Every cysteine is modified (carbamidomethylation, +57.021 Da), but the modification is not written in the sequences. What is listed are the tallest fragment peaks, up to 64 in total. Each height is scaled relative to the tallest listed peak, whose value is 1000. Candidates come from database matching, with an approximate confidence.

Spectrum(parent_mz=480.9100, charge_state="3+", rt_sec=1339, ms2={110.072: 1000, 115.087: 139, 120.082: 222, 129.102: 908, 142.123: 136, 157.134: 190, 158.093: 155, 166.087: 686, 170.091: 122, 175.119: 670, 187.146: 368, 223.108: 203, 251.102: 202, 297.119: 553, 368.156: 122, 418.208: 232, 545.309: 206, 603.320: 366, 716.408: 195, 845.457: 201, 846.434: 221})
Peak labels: 158.09: y1-NH3, 175.12: y1, 418.21: y4, 603.32: y6, 716.41: y7, 845.46: y8
Rank 1: VM(ox)SYVEIGKGEGR - 90%
Mods: oxidation on M2 | Chemical formula: C61H101N17O21S | Theoretical neutral mass: 1439.7079 Da | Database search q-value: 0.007 | Measured neutral mass: 1439.708 Da | Stretches of unproven order: V1-V5, G8-K9, G10-G12

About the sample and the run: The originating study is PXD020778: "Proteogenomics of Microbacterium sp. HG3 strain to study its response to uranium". Species of origin: Microbacterium sp. The sample: strain: HG3. The proteins were cleaved with trypsin. Instrument: Q Exactive HF.